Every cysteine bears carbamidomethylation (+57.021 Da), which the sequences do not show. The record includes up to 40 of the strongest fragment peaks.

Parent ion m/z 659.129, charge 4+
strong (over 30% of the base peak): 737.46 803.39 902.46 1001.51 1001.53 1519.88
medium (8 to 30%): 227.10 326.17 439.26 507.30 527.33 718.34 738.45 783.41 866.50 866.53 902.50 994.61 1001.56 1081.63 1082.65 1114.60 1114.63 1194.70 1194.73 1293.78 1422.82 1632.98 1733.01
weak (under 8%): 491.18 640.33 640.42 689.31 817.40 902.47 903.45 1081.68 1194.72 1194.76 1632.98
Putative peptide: LAKPDDYVVLPEVISKEPLGPVVR (prob. 0.99)
PTMs: none
Monoisotopic mass: 2632.4840 Da
Matched intensity: 73%
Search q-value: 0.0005
Precursor neutral mass: 2632.487 Da
Fragment annotation:
m/z 527.33: y5
m/z 640.42: y6
m/z 737.46: y7
m/z 866.50: y8
m/z 994.61: y9
m/z 1081.63: y10
m/z 1194.72: y11
m/z 1293.78: y12
m/z 1422.82: y13
m/z 1519.88: y14
m/z 507.30: y14^3+
m/z 1632.98: y15
m/z 866.53: y16^2+
m/z 640.33: b6
m/z 803.39: b7
m/z 902.46: b8
m/z 1001.53: b9
m/z 1114.60: b10
m/z 227.10: internal PE
m/z 326.17: internal PEV
m/z 439.26: internal VLPE
m/z 491.18: internal PDDY
m/z 689.31: internal PDDYVV

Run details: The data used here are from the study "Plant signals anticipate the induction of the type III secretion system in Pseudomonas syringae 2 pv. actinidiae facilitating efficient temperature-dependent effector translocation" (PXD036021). Organism of origin: Pseudomonas syringae. Sample details: material: culture supernatant (secretome); medium: hrp-inducing minimal medium (HIM). Enzymatic digestion was performed using trypsin. Spectra were acquired on TripleTOF 5600.